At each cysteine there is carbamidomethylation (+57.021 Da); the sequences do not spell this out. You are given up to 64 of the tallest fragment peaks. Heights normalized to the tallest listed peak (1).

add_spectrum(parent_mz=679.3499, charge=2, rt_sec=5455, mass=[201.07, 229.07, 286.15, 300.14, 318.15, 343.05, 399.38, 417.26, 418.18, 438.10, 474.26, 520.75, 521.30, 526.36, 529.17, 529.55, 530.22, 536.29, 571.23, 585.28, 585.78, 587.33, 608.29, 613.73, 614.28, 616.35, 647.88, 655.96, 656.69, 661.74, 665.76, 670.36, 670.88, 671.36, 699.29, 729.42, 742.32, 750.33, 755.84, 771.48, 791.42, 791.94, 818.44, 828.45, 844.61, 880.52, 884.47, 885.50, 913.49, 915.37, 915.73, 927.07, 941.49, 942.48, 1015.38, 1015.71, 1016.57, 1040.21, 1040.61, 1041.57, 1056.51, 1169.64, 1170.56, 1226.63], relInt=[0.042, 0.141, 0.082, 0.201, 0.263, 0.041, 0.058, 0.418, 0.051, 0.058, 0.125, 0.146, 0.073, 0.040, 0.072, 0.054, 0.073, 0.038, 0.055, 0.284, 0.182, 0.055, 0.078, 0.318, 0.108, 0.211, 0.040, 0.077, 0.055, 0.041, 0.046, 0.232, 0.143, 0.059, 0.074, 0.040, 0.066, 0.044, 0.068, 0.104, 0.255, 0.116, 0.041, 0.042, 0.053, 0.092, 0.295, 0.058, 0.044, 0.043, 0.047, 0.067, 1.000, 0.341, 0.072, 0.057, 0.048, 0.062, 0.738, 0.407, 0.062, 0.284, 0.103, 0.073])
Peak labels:
m/z 318.15: y3
m/z 417.26: y4
m/z 530.22: y5
m/z 587.33: y6
m/z 608.29: b5
m/z 771.48: b6
m/z 828.45: b7
m/z 941.49: b8
m/z 1040.61: b9
m/z 520.75: b9^2
m/z 1169.64: b10
m/z 585.28: b10^2
m/z 300.14: y3-H2O
m/z 913.49: a8
m/z 613.73: b11^2 or y11-H2O^2
m/z 670.36: prec-H2O^2
m/z 418.18: y4 13C
m/z 942.48: b8 13C
m/z 1041.57: b9 13C
m/z 1170.56: b10 13C
Putative peptide: IIHDEYGIVEGL, probability 0.99
PTMs: none
Chemical formula: C62H96N14O20
Monoisotopic mass: 1356.6925 Da
Precursor mass error: -5.4 ppm
Backbone bonds with an ion: 6 of 11
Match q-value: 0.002
Source protein: Glyceraldehyde-3-phosphate dehydrogenase (AB1Y20_022089, A0AB34JHZ5)
Location: 163-174
Taxon: Prymnesium parvum
Neutral mass: 1356.685 Da
Residues the ladder does not order: I1-E5, G11-L12

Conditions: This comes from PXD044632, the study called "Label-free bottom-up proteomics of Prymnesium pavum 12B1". The sample is from Prymnesium parvum. Sample details: strain: 12B1; material: lyophilized cell pellet; extract: tryptic peptides (urea/SDS lysate). The digesting enzyme was trypsin. Recorded with CID fragmentation (instrument: Orbitrap Fusion). Fragment tolerance: 0.5 m/z.